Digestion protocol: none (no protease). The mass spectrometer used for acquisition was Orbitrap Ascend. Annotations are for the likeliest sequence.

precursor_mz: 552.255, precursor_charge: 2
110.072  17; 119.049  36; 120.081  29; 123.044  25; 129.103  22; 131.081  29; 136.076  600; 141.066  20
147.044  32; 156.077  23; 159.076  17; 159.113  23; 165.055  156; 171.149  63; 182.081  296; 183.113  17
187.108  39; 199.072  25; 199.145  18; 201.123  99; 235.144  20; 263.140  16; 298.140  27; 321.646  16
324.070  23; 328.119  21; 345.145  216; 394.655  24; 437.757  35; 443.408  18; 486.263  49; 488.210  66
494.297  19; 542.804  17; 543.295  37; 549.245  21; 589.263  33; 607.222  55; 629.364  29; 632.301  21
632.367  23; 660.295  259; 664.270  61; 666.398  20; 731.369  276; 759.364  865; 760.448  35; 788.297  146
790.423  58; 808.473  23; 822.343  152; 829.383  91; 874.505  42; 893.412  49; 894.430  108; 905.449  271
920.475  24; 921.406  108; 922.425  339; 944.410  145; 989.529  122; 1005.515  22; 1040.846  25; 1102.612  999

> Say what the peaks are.
y1 +Y 182.081, y2 +Y 345.145, b4 488.210, b5 +T 589.263, b6 +A 660.295, b7 +V 759.364, b8 +Y 922.425, b6-H2O^2 321.646, a6 632.301, a7 731.369, a8 894.430, int(VY-CO) 235.144, int(VY) 263.140, imm. Y 136.076

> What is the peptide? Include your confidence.
RSEDTAVYY, confident, 98%
Probable co-eluting peptide: GTDGGRYDVY, 2+, precursor 551.74. Ions: b2 159.076, b8 822.343, y7 829.383, b9 921.406, y8 944.410